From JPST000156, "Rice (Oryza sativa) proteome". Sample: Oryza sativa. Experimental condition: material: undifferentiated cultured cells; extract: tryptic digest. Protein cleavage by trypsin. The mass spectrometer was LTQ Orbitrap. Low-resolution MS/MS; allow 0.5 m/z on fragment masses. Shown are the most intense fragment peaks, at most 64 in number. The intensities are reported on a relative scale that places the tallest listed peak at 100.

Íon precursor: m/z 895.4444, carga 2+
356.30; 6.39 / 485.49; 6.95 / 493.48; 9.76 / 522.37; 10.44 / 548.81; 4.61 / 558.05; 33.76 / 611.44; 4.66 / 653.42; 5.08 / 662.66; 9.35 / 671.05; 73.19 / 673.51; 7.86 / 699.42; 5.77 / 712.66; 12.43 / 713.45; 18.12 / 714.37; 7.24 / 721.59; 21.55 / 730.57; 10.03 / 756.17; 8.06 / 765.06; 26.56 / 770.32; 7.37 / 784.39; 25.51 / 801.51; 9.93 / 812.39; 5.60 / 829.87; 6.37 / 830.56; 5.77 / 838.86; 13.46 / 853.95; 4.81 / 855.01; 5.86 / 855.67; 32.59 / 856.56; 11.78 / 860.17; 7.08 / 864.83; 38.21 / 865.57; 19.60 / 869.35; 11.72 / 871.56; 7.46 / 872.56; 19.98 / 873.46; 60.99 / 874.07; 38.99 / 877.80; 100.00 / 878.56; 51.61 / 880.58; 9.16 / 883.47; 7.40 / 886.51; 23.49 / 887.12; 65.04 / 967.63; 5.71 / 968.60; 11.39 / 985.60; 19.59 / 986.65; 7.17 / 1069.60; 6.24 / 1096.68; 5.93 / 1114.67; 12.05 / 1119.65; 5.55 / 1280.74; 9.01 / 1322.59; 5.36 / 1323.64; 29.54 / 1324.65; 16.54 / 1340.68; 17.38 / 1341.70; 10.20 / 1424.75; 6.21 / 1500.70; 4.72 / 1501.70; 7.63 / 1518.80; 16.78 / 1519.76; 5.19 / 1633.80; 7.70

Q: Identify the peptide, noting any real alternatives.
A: NFSTPEEIAAGTSGRPR
Estimated confidence: confident, 99%

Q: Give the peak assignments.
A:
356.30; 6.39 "unknown" / 485.49; 6.95 "y4" / 493.48; 9.76 "y10²⁺" / 522.37; 10.44 "unknown" / 548.81; 4.61 "y11-H2O²⁺" / 558.05; 33.76 "y11²⁺" / 611.44; 4.66 "unknown" / 653.42; 5.08 "unknown" / 662.66; 9.35 "unknown" / 671.05; 73.19 "y13²⁺" / 673.51; 7.86 "y6" / 699.42; 5.77 "unknown" / 712.66; 12.43 "y14-H2O²⁺" / 713.45; 18.12 "y7-NH3" / 714.37; 7.24 "y7-NH3 13C" / 721.59; 21.55 "y14²⁺" / 730.57; 10.03 "y7" / 756.17; 8.06 "y15-H2O²⁺" / 765.06; 26.56 "y15²⁺" / 770.32; 7.37 "unknown" / 784.39; 25.51 "y8-NH3" / 801.51; 9.93 "y8" / 812.39; 5.60 "unknown" / 829.87; 6.37 "unknown" / 830.56; 5.77 "unknown" / 838.86; 13.46 "unknown" / 853.95; 4.81 "unknown" / 855.01; 5.86 "unknown" / 855.67; 32.59 "unknown" / 856.56; 11.78 "unknown" / 860.17; 7.08 "unknown" / 864.83; 38.21 "unknown" / 865.57; 19.60 "unknown" / 869.35; 11.72 "unknown" / 871.56; 7.46 "unknown" / 872.56; 19.98 "y9" / 873.46; 60.99 "unknown" / 874.07; 38.99 "unknown" / 877.80; 100.00 "unknown" / 878.56; 51.61 "unknown" / 880.58; 9.16 "unknown" / 883.47; 7.40 "unknown" / 886.51; 23.49 "prec-H2O²⁺" / 887.12; 65.04 "unknown" / 967.63; 5.71 "y10-H2O" / 968.60; 11.39 "y10-NH3" / 985.60; 19.59 "y10" / 986.65; 7.17 "y10 13C" / 1069.60; 6.24 "unknown" / 1096.68; 5.93 "y11-H2O" / 1114.67; 12.05 "y11" / 1119.65; 5.55 "unknown" / 1280.74; 9.01 "unknown" / 1322.59; 5.36 "unknown" / 1323.64; 29.54 "y13-NH3" / 1324.65; 16.54 "y13-NH3 13C" / 1340.68; 17.38 "y13" / 1341.70; 10.20 "y13 13C" / 1424.75; 6.21 "y14-NH3" / 1500.70; 4.72 "b15-H2O" / 1501.70; 7.63 "b15-NH3" / 1518.80; 16.78 "b15" / 1519.76; 5.19 "b15 13C" / 1633.80; 7.70 "unknown"

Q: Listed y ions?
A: y4, y6, y7, y8, y9, y10, y11, y13, y14 and y15.